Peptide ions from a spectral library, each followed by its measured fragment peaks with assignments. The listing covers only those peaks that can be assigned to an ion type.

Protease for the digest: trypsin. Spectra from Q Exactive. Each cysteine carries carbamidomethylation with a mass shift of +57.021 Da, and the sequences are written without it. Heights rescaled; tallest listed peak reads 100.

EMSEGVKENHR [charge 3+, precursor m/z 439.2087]
• 102.055 — 18 "a1"
• 104.054 — 38 "imm(M)"
• 110.072 — 48 "imm(H)"
• 175.119 — 80 "y1"
• 189.088 — 17 "int. SE-CO"
• 199.071 — 8 "int. SE-H2O"
• 217.082 — 38 "int. SE"
• 233.095 — 15 "a2"
• 274.104 — 49 "int. SEG"
• 312.180 — 21 "y2"
• 342.185 — 9 "y5^2+"
• 420.228 — 29 "y7^2+"
• 426.221 — 50 "y3"
• 475.746 — 19 "y8-H2O^2+"
• 555.264 — 87 "y4"
• 683.363 — 100 "y5"
• 839.439 — 14 "y7"
• 1055.530 — 76 "y9"
Estimated confidence: 99%